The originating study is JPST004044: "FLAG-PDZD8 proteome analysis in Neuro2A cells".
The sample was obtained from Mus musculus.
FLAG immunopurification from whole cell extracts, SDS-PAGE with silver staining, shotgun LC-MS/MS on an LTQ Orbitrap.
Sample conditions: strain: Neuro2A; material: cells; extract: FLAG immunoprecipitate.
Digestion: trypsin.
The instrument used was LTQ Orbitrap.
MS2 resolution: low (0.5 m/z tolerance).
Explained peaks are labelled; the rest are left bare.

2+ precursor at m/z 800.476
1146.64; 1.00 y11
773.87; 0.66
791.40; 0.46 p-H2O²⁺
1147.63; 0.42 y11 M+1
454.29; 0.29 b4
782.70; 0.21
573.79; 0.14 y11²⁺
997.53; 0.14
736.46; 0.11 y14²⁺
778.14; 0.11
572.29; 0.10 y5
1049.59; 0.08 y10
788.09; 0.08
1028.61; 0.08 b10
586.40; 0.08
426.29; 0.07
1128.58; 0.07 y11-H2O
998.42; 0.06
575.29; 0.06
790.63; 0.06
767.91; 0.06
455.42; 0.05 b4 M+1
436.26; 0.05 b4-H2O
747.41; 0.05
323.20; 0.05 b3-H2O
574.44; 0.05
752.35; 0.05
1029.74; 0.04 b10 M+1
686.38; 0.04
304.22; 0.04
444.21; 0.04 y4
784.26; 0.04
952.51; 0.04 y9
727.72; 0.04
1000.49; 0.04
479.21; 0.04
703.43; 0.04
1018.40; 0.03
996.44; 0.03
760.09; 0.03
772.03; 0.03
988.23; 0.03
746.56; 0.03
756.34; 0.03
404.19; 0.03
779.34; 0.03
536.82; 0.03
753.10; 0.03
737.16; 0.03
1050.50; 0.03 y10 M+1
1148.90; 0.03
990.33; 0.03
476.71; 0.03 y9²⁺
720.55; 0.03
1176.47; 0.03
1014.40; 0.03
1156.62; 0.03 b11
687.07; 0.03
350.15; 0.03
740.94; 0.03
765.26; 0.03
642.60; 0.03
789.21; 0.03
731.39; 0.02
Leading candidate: KVLLPPPPADKPAEK 0.99
PTMs: none
Formula: C75H126N18O20
From protein: PDZ domain-containing protein 8 (Pdzd8, B9EJ80)
Measured neutral mass: 1598.937 Da
Specificity: one end was not made by the enzyme
Residues whose order the peaks leave open: V2-L4, P7-D10, P12-K15